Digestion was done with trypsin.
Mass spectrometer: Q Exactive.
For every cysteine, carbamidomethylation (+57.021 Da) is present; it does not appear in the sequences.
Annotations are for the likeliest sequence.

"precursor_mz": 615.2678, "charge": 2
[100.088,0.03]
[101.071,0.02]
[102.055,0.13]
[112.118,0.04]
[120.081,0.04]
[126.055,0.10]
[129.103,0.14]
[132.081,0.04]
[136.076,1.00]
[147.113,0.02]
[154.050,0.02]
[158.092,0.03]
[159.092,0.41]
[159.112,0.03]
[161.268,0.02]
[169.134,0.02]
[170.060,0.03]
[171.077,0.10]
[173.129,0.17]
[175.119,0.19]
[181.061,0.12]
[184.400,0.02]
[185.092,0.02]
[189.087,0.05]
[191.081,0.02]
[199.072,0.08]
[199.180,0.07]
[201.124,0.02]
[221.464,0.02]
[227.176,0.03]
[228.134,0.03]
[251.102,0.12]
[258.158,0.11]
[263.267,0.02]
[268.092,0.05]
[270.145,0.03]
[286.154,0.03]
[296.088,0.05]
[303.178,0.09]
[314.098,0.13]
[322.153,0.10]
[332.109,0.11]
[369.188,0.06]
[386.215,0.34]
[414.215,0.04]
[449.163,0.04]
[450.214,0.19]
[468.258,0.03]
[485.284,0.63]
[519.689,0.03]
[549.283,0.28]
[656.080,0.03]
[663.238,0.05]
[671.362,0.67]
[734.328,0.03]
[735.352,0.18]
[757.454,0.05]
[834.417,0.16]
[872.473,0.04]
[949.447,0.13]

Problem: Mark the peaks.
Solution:
m/z 175.12: y1+ +R
m/z 322.15: y2+ +M[Oxidation]
m/z 450.21: y3+ +Q
m/z 549.28: y4+ +V
m/z 735.35: y5+ +W
m/z 332.11: b3+ +ESD
m/z 158.09: y1-NH3+
m/z 258.16: y2-CH4SO+
m/z 386.22: y3-CH4SO+
m/z 485.28: y4-CH4SO+
m/z 671.36: y5-CH4SO+
m/z 949.45: y7-CH4SO+
m/z 199.07: b2-H2O+
m/z 314.10: b3-H2O+
m/z 663.24: b5-H2O+
m/z 102.06: a1+
m/z 189.09: a2+
m/z 228.13: internal-VQ
m/z 286.15: internal-WV
m/z 414.22: internal-WVQ
m/z 101.07: imm(Q)
m/z 136.08: imm(Y)
m/z 159.09: imm(W)

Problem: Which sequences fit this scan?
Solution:
1. ESDYWVQM[Oxidation]R (0.99)

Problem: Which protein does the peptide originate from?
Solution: Lipoprotein (TPE_2711, S6A292, Treponema pedis), residues 147 to 155.

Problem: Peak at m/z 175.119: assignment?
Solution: The ion y1+ accounts for m/z 175.119: the last residue (R), charge 1+.